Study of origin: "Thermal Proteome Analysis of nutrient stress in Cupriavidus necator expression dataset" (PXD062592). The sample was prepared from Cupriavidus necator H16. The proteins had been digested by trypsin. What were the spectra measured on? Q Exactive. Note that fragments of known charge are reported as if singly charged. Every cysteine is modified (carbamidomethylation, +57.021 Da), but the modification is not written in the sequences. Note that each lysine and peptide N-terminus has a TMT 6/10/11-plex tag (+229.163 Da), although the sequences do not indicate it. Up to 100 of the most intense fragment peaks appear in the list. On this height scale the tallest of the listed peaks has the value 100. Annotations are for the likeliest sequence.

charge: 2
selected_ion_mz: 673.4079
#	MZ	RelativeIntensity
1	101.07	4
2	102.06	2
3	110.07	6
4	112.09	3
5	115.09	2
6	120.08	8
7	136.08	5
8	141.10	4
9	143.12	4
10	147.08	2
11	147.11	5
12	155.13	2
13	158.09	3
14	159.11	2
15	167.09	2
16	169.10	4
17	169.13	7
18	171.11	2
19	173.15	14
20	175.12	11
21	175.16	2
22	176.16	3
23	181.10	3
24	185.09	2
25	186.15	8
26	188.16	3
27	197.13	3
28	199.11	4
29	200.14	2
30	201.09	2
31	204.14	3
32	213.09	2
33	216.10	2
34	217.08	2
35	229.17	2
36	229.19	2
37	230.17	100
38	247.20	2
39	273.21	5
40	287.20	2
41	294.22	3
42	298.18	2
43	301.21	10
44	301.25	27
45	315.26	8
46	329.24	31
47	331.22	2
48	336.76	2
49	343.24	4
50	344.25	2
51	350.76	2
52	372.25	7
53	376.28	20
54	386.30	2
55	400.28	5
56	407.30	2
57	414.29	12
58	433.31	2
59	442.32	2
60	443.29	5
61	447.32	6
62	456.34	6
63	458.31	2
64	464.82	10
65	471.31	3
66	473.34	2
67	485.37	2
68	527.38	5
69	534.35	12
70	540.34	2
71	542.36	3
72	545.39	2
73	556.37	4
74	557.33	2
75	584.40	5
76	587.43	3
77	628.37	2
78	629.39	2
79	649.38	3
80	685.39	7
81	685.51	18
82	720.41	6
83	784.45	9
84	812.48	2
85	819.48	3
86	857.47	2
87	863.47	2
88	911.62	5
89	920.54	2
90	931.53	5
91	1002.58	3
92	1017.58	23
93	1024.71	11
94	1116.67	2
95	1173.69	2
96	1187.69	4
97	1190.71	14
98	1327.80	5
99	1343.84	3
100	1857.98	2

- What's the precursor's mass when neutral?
  1344.801 Da. Working: subtract the proton mass 1.00728 from the m/z, then multiply by 2.

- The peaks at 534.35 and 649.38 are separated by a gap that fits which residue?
  A gap of 115.03 fits aspartate (D), residue mass 115.03.

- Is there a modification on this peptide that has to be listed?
  None.

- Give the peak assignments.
  230.17 → intact tag
298.18 → PTV internal
301.25 → a1
329.24 → b1
376.28 → y1
447.32 → y2
534.35 → y3
649.38 → y4
720.41 → y5
812.48 → b6
819.48 → y6
920.54 → y7
1017.58 → y8

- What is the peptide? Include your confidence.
  VPTVADSAK [secure]

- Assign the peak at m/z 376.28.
  The m/z 376.28 peak is y1, meaning the last residue (K), charge 1+.

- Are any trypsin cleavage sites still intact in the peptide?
  No site was missed.